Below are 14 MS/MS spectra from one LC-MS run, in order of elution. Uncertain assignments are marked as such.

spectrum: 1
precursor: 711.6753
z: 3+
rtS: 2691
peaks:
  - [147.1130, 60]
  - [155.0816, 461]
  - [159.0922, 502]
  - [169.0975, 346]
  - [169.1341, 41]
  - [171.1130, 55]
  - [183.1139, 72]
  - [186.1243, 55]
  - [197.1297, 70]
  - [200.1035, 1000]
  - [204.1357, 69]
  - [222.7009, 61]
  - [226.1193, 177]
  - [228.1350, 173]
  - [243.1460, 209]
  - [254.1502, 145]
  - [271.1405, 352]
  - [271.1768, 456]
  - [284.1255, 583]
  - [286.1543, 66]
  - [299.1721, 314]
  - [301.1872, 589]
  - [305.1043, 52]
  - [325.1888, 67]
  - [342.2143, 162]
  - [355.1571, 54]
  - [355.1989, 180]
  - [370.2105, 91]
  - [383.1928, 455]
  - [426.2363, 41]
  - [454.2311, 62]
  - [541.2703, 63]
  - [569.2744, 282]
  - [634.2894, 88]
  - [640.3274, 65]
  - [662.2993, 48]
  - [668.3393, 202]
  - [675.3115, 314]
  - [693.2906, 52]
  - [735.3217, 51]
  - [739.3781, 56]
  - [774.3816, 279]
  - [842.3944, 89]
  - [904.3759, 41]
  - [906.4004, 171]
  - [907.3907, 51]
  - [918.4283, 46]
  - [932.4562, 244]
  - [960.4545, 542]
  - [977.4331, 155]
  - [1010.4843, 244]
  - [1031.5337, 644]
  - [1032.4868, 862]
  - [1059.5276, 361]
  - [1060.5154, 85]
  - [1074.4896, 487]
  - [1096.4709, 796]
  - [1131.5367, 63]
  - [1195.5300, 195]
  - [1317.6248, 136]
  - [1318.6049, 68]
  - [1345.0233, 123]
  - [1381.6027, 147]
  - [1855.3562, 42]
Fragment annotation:
* 147.1130 = y1
* 159.0922 = imm(W)
* 186.1243 = y2-H2O
* 200.1035 = b3
* 204.1357 = y2
* 226.1193 = internal PAG
* 228.1350 = internal GAV
* 271.1768 = a4
* 284.1255 = internal EPG
* 299.1721 = b4
* 301.1872 = y3
* 325.1888 = internal VPAG
* 342.2143 = a5
* 370.2105 = b5
* 634.2894 = y6
* 675.3115 = b8
* 774.3816 = b9
* 906.4004 = y9
* 932.4562 = a10
* 960.4545 = b10
* 977.4331 = y10
* 1031.5337 = a11
* 1059.5276 = b11
* 1074.4896 = y11
ID: AGAVAPADVWVPAGNTGM[Oxidation]EPGK with a sodium ion in place of a proton (+21.982 Da); the site is not settled (90%)

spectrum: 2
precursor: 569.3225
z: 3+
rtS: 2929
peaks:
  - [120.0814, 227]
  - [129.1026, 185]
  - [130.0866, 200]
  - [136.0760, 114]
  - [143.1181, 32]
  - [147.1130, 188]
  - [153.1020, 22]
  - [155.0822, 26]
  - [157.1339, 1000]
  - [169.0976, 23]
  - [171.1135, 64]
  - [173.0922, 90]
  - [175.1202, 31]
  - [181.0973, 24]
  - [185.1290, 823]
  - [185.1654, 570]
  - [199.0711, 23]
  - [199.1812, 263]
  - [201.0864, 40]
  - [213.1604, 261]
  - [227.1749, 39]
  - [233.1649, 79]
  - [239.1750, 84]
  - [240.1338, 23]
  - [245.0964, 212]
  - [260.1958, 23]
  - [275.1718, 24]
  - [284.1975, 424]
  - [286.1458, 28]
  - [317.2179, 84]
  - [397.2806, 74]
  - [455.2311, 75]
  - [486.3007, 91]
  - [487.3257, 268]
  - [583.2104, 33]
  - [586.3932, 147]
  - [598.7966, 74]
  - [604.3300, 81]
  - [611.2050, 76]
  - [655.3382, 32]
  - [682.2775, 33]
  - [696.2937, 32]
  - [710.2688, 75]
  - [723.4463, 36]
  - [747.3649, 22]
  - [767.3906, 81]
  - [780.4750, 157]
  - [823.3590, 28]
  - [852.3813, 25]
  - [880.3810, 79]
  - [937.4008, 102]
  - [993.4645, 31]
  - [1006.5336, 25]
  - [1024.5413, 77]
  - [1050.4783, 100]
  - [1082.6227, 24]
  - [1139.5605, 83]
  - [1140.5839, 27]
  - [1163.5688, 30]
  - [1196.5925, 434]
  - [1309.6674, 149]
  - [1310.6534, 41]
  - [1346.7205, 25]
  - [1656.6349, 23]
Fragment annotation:
* 129.1026 = y1-H2O
* 130.0866 = y1-NH3
* 143.1181 = internal IG-CO
* 147.1130 = y1
* 157.1339 = a2
* 171.1135 = internal IG
* 185.1290 = b2
* 185.1654 = internal IV-CO
* 199.1812 = internal II-CO
* 213.1604 = internal IV
* 227.1749 = internal II
* 260.1958 = y2
* 284.1975 = b3
* 317.2179 = y3
* 397.2806 = b4
* 487.3257 = y5
* 586.3932 = y6
* 598.7966 = y12^2+
* 655.3382 = y13^2+
* 723.4463 = y7
* 780.4750 = y8
* 1006.5336 = y10-H2O
* 1024.5413 = y10
* 1139.5605 = y11
* 1196.5925 = y12
* 1309.6674 = y13
ID: AIVIIGDS[Formyl]EGHVGLGIK (85%); other (15%)

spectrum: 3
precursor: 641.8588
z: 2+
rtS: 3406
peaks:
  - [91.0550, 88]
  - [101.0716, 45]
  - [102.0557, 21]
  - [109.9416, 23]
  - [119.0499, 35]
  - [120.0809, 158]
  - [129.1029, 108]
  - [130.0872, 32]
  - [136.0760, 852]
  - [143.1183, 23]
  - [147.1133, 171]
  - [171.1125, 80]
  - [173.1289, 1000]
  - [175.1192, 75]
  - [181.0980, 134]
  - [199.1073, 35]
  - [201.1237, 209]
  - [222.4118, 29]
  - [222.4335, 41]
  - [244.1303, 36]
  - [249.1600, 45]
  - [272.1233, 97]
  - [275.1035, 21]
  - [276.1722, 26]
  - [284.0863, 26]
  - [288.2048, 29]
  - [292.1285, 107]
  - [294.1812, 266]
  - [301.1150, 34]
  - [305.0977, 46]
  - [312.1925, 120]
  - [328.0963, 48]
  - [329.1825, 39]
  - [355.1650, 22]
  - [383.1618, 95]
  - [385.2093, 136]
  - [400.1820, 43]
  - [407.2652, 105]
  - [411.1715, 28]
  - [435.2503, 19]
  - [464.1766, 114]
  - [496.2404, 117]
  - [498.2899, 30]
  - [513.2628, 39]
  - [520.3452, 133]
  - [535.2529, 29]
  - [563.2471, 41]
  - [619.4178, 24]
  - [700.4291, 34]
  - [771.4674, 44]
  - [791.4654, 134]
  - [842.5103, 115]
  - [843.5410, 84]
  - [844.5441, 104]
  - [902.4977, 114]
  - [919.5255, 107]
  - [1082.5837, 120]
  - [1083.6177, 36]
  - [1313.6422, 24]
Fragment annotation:
* 101.0716 = imm(Q)
* 120.0809 = imm(F)
* 129.1029 = y1-H2O
* 130.0872 = y1-NH3
* 136.0760 = imm(Y)
* 147.1133 = y1
* 173.1289 = a2
* 201.1237 = b2
* 244.1303 = internal D[Carbamidomethyl]V-CO
* 272.1233 = internal D[Carbamidomethyl]V
* 276.1722 = y2-H2O
* 292.1285 = internal YQ
* 294.1812 = y2
* 301.1150 = internal QD[Carbamidomethyl]
* 385.2093 = internal D[Carbamidomethyl]VL
* 400.1820 = internal QD[Carbamidomethyl]V
* 407.2652 = y3
* 464.1766 = internal YQD[Carbamidomethyl]
* 498.2899 = internal D[Carbamidomethyl]VLI
* 513.2628 = internal QD[Carbamidomethyl]VL
* 520.3452 = y4
* 563.2471 = internal YQD[Carbamidomethyl]V
* 619.4178 = y5
* 791.4654 = y6
* 902.4977 = y7-NH3
* 919.5255 = y7
* 1082.5837 = y8
ID: SLYQD[Carbamidomethyl]VLIFK (90%)

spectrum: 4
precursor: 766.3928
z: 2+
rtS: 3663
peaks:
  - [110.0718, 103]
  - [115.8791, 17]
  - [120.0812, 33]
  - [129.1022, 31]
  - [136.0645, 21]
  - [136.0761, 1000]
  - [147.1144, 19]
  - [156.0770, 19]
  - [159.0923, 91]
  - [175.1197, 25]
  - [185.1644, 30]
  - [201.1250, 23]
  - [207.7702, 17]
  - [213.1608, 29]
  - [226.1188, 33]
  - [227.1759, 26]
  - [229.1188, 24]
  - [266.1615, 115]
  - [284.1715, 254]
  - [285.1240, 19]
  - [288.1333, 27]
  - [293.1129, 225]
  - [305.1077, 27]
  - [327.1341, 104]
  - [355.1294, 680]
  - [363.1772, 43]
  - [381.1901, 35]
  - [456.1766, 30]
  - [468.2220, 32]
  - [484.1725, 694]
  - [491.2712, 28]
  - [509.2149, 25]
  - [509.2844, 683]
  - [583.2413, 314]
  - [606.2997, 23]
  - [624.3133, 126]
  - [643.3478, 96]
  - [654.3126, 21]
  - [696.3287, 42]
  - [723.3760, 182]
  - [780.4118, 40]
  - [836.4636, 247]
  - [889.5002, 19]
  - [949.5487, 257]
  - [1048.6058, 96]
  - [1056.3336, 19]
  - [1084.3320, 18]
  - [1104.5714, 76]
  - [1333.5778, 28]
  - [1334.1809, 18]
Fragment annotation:
* 110.0718 = imm(H)
* 129.1022 = y1-H2O
* 136.0761 = imm(Y)
* 147.1144 = y1
* 185.1644 = internal VI-CO
* 201.1250 = internal EV-CO
* 213.1608 = internal VI
* 226.1188 = internal PQ
* 227.1759 = internal IL
* 229.1188 = internal EV
* 266.1615 = y2-H2O
* 284.1715 = y2
* 293.1129 = internal YE
* 327.1341 = a2
* 355.1294 = b2
* 363.1772 = internal PQH
* 456.1766 = a3
* 484.1725 = b3
* 491.2712 = y4-H2O
* 509.2844 = y4
* 583.2413 = b4
* 606.2997 = y5-H2O
* 624.3133 = y5
* 696.3287 = b5
* 723.3760 = y6
* 836.4636 = y7
* 949.5487 = y8
* 1048.6058 = y9
ID: [Formyl]-YYEVILVDPQHK (90%)

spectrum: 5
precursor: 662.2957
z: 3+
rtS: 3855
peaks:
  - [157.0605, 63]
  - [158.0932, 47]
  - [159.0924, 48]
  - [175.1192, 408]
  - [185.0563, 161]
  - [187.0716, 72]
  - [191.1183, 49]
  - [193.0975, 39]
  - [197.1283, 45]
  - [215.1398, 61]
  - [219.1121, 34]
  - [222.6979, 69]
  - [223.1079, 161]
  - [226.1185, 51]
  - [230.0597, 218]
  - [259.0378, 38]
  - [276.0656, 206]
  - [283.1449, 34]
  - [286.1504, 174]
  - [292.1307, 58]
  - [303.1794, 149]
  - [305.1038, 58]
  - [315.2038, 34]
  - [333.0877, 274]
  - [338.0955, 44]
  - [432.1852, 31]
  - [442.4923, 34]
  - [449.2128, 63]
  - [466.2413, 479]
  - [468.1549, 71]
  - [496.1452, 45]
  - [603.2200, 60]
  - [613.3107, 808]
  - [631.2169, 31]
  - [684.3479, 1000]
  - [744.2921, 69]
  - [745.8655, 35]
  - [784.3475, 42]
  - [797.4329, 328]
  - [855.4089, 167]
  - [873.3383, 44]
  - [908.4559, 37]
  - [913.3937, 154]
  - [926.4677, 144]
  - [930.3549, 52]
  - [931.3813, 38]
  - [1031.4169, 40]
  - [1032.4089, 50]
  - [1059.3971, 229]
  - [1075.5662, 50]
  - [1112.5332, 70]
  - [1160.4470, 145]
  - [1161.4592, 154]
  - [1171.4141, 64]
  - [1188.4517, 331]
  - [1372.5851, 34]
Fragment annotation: nothing assigned
ID: unassigned

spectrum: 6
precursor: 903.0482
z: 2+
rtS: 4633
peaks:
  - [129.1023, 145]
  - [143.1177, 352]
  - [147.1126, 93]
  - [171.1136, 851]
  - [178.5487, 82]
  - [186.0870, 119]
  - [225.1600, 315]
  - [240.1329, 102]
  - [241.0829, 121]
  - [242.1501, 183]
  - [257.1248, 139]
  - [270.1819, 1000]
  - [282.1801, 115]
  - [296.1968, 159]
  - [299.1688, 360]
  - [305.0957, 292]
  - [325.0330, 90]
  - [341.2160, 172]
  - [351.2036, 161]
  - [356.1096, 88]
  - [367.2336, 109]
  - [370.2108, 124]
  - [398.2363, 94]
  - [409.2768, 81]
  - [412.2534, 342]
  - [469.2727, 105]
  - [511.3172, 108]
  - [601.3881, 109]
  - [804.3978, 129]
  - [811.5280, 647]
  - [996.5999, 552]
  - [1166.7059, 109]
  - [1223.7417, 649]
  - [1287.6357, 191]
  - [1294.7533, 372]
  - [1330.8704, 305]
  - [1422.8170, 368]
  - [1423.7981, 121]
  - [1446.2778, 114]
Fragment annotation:
* 129.1023 = y1-H2O
* 143.1177 = a2
* 147.1126 = y1
* 171.1136 = b2
* 186.0870 = internal GQ
* 242.1501 = internal LGA
* 257.1248 = internal GAAG
* 270.1819 = b3
* 299.1688 = internal IGQ
* 341.2160 = internal AVLG
* 511.3172 = b6
* 601.3881 = y5
* 811.5280 = y7
* 996.5999 = y9
* 1166.7059 = y11
* 1223.7417 = y12
* 1294.7533 = y13
* 1422.8170 = y15
ID: VAVLGAAGGIGQPLS[Formyl]LLLK (85%); other (15%)

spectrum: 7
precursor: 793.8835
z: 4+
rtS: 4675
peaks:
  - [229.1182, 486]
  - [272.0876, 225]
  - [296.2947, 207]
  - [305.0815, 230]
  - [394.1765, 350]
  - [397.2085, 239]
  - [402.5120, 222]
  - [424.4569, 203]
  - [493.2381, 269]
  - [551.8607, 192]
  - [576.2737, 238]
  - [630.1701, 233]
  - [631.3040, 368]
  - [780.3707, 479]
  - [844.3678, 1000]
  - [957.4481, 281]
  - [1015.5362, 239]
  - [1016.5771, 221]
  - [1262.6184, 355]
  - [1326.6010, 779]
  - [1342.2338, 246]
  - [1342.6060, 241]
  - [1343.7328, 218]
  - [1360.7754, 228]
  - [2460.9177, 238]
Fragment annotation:
* 229.1182 = b2
* 394.1765 = y3
* 397.2085 = internal PVAE
* 493.2381 = y4
* 631.3040 = internal PVAEYA
* 780.3707 = y7-CH4SO
* 844.3678 = y7
* 957.4481 = y8
* 1262.6184 = y12-CH4SO
* 1326.6010 = y12
ID: EVFPVAEYAYTTIPTYPSGQIGFM[Oxidation]VC[Carbamidomethyl]SK via the M+1 peak (60%); other (40%)

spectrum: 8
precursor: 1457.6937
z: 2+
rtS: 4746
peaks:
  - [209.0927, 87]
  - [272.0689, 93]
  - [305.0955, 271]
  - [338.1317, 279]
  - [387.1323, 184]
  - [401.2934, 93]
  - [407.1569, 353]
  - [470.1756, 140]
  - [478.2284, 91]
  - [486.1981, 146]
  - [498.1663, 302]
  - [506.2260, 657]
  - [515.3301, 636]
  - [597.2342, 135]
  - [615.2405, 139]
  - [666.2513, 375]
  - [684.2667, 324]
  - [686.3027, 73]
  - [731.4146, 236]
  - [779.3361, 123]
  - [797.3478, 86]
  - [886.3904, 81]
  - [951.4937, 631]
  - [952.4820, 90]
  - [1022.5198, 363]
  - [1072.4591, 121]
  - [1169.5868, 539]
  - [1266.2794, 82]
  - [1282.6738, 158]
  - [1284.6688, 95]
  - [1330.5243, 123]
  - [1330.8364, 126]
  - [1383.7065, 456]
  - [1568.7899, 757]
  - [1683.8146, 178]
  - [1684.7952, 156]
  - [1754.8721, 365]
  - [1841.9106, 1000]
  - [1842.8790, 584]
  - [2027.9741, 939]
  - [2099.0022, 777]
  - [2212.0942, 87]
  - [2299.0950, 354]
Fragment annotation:
* 209.0927 = b2-H2O
* 338.1317 = b3-H2O
* 387.1323 = internal PEC[Carbamidomethyl]
* 401.2934 = y3
* 486.1981 = internal PEC[Carbamidomethyl]V
* 498.1663 = b4-H2O
* 515.3301 = y4
* 597.2342 = b5-H2O
* 615.2405 = b5
* 684.2667 = b6-H2O
* 731.4146 = y6
* 797.3478 = b7-H2O
* 886.3904 = b8
* 951.4937 = y8
* 1022.5198 = y9
* 1072.4591 = b9
* 1169.5868 = y10
* 1282.6738 = y11
* 1383.7065 = y12
* 1568.7899 = y14
* 1683.8146 = y15
* 1754.8721 = y16
* 1841.9106 = y17
* 2027.9741 = y18
* 2099.0022 = y19
* 2212.0942 = y20
* 2299.0950 = y21
ID: EPEC[Carbamidomethyl]VSLAWSADGQTLFAGYTDNIIR via the M+1 peak (99%)

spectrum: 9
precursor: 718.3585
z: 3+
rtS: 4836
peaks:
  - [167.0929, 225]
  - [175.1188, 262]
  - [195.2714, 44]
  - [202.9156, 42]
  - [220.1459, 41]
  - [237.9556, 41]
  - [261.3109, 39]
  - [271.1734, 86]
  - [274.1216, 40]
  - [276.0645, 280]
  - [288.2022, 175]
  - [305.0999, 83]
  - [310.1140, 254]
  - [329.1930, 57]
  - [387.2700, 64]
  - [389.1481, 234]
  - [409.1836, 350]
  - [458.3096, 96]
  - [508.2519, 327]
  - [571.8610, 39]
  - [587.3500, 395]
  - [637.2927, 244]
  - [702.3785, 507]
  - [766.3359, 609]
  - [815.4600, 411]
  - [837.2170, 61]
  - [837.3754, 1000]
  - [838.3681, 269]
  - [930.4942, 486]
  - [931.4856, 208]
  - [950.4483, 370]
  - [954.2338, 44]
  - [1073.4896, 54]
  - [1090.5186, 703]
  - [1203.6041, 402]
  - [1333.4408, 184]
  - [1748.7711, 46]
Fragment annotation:
* 167.0929 = a1
* 175.1188 = y1
* 271.1734 = y2-NH3
* 274.1216 = internal LC[Carbamidomethyl]
* 276.0645 = internal C[Carbamidomethyl]D
* 288.2022 = y2
* 310.1140 = b2
* 387.2700 = y3
* 389.1481 = internal LC[Carbamidomethyl]D
* 409.1836 = b3
* 458.3096 = y4
* 508.2519 = b4
* 587.3500 = y5
* 637.2927 = b5
* 702.3785 = y6
* 766.3359 = b6
* 815.4600 = y7
* 837.3754 = b7
* 930.4942 = y8
* 950.4483 = b8
* 1073.4896 = y9-NH3
* 1090.5186 = y9
* 1203.6041 = y10
* 1748.7711 = b15-H2O
ID: H[Carbamidomethyl]DVVEEAILC[Carbamidomethyl]DIDEAVIR (40%); HD[Carbamidomethyl]VVEEAILC[Carbamidomethyl]DIDEAVIR (20%); [Carbamidomethyl]-HDVVEEAILC[Carbamidomethyl]DIDEAVIR (15%); other (25%)

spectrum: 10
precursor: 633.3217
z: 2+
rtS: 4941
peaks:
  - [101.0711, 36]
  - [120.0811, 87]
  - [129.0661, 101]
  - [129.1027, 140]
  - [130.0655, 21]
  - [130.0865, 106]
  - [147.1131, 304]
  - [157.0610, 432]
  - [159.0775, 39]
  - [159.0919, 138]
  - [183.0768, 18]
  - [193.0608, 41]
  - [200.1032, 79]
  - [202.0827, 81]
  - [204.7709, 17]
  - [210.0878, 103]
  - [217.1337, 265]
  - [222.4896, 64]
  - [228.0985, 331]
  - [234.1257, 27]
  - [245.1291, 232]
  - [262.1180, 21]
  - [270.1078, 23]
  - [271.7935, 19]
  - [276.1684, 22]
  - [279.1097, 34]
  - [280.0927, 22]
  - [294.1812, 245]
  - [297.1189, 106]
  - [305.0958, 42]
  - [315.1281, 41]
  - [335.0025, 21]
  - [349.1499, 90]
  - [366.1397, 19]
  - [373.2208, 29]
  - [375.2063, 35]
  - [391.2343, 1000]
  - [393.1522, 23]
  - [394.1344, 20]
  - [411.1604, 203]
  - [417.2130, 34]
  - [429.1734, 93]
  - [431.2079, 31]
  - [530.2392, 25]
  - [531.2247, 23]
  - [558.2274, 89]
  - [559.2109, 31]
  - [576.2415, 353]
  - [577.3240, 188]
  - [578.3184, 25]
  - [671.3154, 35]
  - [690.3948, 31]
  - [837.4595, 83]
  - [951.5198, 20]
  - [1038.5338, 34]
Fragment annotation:
* 101.0711 = imm(Q)
* 120.0811 = imm(F)
* 129.0661 = a1
* 129.1027 = y1-H2O
* 130.0865 = y1-NH3
* 147.1131 = y1
* 157.0610 = b1
* 159.0775 = internal AS
* 159.0919 = imm(W)
* 200.1032 = a2
* 202.0827 = internal SN
* 210.0878 = b2-H2O
* 217.1337 = internal PF-CO
* 228.0985 = b2
* 234.1257 = internal NF-CO
* 245.1291 = internal PF
* 262.1180 = internal NF
* 276.1684 = y2-H2O
* 294.1812 = y2
* 297.1189 = b3-H2O
* 315.1281 = b3
* 349.1499 = internal SNF
* 373.2208 = y3-H2O
* 391.2343 = y3
* 411.1604 = b4-H2O
* 429.1734 = b4
* 431.2079 = internal WPF
* 558.2274 = b5-H2O
* 559.2109 = b5-NH3
* 576.2415 = b5
* 671.3154 = b6-H2O
* 690.3948 = y5
* 837.4595 = y6
* 951.5198 = y7
* 1038.5338 = y8
ID: [Formyl]-QASNFLWPFK (90%)

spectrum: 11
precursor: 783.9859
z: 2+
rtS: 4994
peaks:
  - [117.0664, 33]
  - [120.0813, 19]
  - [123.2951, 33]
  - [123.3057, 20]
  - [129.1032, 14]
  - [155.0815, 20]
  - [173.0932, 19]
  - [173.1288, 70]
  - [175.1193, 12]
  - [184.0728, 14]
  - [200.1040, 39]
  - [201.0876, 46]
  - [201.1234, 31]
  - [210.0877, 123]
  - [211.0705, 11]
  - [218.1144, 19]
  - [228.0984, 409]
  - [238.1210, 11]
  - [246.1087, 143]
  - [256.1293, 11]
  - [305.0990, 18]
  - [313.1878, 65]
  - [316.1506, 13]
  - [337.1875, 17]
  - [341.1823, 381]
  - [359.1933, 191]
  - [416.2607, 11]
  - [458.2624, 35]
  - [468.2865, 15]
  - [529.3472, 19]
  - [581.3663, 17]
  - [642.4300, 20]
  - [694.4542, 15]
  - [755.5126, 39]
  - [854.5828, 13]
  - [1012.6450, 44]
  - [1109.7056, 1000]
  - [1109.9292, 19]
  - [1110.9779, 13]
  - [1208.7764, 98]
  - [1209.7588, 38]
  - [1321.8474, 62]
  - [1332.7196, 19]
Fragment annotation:
* 117.0664 = a1
* 155.0815 = internal PG
* 173.1288 = internal TV-CO
* 175.1193 = y1
* 201.1234 = internal TV
* 218.1144 = a2
* 228.0984 = b2-H2O
* 238.1210 = internal PGT-H2O
* 246.1087 = b2
* 256.1293 = internal PGT
* 341.1823 = b3-H2O
* 359.1933 = b3
* 416.2607 = y4
* 458.2624 = b4
* 529.3472 = y5
* 581.3663 = internal PGTVLI
* 642.4300 = y6
* 755.5126 = y7
* 854.5828 = y8
* 1012.6450 = y10
* 1109.7056 = y11
* 1208.7764 = y12
* 1321.8474 = y13
ID: [Carbamidomethyl]-STLVPGTVLILLAGR (70%); other (30%)

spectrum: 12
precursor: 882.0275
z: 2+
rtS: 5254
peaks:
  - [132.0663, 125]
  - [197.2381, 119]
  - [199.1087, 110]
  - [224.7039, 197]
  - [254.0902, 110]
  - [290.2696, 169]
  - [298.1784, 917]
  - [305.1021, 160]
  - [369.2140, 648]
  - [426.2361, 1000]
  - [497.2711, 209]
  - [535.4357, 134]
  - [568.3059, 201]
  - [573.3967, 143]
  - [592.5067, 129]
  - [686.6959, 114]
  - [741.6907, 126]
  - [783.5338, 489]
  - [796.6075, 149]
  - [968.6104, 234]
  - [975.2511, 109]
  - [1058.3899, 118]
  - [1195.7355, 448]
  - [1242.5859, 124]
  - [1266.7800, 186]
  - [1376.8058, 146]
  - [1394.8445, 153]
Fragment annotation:
* 199.1087 = b2
* 298.1784 = b3
* 369.2140 = b4
* 426.2361 = b5
* 497.2711 = b6
* 568.3059 = b7
* 573.3967 = y5
* 783.5338 = y7
* 968.6104 = y9
* 1195.7355 = y12
* 1266.7800 = y13
* 1376.8058 = y15-H2O
* 1394.8445 = y15
ID: [Formyl]-AVVAGAAGGIGQPLSLLLK (90%)

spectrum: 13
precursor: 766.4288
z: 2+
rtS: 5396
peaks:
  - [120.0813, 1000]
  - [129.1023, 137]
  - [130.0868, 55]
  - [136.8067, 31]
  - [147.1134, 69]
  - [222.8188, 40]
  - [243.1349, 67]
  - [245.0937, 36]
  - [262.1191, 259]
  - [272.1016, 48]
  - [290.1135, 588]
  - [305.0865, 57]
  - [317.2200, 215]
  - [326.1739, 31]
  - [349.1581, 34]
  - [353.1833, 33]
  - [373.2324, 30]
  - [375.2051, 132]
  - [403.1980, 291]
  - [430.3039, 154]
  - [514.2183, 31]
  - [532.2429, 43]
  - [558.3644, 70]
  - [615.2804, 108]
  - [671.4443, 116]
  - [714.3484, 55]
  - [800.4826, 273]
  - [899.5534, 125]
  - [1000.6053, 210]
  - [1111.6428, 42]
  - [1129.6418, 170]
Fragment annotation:
* 120.0813 = imm(F)
* 129.1023 = y1-H2O
* 130.0868 = y1-NH3
* 147.1134 = y1
* 243.1349 = internal LE
* 262.1191 = a2
* 272.1016 = b2-H2O
* 290.1135 = b2
* 317.2200 = y3
* 375.2051 = a3
* 403.1980 = b3
* 430.3039 = y4
* 532.2429 = b4
* 558.3644 = y5
* 615.2804 = b5-H2O
* 671.4443 = y6
* 714.3484 = b6-H2O
* 800.4826 = y7
* 899.5534 = y8
* 1000.6053 = y9
* 1111.6428 = y10-H2O
* 1129.6418 = y10
ID: [Formyl]-NFLETVELQIGLK (85%); other (15%)

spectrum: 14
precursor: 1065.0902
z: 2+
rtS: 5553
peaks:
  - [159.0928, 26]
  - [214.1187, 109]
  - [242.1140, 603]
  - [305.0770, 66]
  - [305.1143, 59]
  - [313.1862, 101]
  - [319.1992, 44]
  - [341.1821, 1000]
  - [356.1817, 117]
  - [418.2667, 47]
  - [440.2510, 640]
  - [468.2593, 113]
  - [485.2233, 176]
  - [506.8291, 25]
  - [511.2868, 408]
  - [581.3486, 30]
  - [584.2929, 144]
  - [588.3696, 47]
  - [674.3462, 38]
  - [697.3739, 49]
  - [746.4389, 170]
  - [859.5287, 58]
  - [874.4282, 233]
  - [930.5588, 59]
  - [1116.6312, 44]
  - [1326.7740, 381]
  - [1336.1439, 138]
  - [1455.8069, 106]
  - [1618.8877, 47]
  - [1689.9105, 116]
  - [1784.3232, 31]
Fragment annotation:
* 159.0928 = imm(W)
* 214.1187 = a2
* 242.1140 = b2
* 313.1862 = a3
* 319.1992 = y3
* 341.1821 = b3
* 418.2667 = y4
* 440.2510 = b4
* 468.2593 = internal PIWA
* 511.2868 = b5
* 588.3696 = y6
* 674.3462 = b6
* 746.4389 = y8
* 859.5287 = y9
* 930.5588 = y10
* 1116.6312 = y11
* 1326.7740 = y13
* 1455.8069 = y14
* 1618.8877 = y15
* 1689.9105 = y16
ID: [Formyl]-NVVVAYEPIWAIGTGLVATK (90%)

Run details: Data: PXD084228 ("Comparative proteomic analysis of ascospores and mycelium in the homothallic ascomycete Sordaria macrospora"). Species: Sordaria macrospora. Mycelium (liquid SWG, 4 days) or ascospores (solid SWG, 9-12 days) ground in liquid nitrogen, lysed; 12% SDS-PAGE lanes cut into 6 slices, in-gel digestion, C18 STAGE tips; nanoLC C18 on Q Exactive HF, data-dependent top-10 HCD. Digestion: trypsin. Peptides were fragmented with HCD and the spectra were recorded on Q Exactive HF.